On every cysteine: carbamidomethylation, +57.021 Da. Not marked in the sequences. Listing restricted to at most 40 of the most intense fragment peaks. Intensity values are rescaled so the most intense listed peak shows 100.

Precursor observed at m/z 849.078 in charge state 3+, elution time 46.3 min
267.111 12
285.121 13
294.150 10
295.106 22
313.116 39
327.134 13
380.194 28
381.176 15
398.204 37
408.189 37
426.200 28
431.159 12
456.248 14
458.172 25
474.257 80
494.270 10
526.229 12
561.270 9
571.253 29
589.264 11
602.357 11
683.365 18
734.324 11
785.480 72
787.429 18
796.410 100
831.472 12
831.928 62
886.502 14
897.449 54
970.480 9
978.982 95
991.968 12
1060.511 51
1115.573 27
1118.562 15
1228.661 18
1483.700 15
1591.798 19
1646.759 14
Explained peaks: 474.26: y4; 602.36: y5; 787.43: y7; 886.50: y8; 1115.57: y10; 1228.66: y11; 683.37: y12 2+; 796.41: y14 2+; 831.93: y15 2+; 897.45: y16 2+; 978.98: y17 2+; 1060.51: y18 2+; 313.12: b4; 426.20: b5; 589.26: b6; 456.25: y4-H2O; 295.11: b4-H2O; 408.19: b5-H2O; 571.25: b6-H2O; 285.12: a4; 398.20: a5; 561.27: a6; 267.11: EH internal; 327.13: YY internal; 380.19: EHL internal
Top hit: N[Ammonia-loss]GGTLYYMAPEHLNDVNAKPTEK
Confidence: moderate

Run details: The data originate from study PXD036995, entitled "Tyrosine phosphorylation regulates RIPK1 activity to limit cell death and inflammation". Sample organism: Homo sapiens. The study asks how tyrosine phosphorylation of RIPK1 regulates TNF-induced cell death and inflammation. For the proteomics part, Flag-tagged human RIPK1 was overexpressed in HEK293T cells and immunoprecipitated to identify associated proteins, including candidate kinases, by LC-MS/MS of excised gel bands. Sample conditions: strain: HEK293T; material: cells; genotype: overexpression of Flag-tagged human RIPK1; treatment: anti-Flag pull-down of Flag-RIPK1; extract: anti-Flag immunoprecipitate, in-gel tryptic digest. Digestion was done with trypsin. The mass spectrometer used was Orbitrap Fusion, with HCD as the fragmentation method.